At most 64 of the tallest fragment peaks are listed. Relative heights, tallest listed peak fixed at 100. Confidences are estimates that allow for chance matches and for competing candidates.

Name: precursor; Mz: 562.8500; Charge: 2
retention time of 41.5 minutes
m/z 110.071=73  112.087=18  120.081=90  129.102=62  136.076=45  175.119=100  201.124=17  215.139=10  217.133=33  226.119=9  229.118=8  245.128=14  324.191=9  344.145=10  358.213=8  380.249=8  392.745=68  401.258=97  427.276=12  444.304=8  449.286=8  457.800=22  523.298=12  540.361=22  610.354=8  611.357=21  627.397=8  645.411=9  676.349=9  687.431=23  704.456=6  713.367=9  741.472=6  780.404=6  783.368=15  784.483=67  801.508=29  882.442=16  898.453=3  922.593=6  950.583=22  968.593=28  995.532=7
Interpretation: (-17.03)-QVLPFLLRR [0.99]
Mods: cyclisation to pyroglutamate on the N-terminus; Elemental formula: C54H89N15O11; Share of listed intensity explained: 63%; Cleavages seen: 5 of 8; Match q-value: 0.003; Protein match: TATA-binding protein-associated factor 172 (BTAF1, O14981); Protein's organism: Homo sapiens; Residues whose order the peaks leave open: Q1-V2, F5-L6, L7-R8
Explained peaks: 112.09: immonium R-NH3 | 120.08: immonium F | 175.12: y1 | 217.13: internal-PF-CO | 245.13: internal-PF | 324.19: b3 | 358.21: internal-LPF | 392.75: y6-NH3^2 | 401.26: y6^2 | 427.28: y3-NH3 | 444.30: y3 | 449.29: y7-NH3^2 | 457.80: y7^2 | 540.36: y4-NH3 | 627.40: internal-PFLLR | 687.43: y5-NH3 | 704.46: y5 | 784.48: y6-NH3 | 801.51: y6 | 922.59: a8 | 950.58: b8

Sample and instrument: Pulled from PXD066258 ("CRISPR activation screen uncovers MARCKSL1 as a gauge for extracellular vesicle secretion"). The analysed material came from Homo sapiens. Cleavage enzyme: trypsin. MS/MS fragmentation: HCD.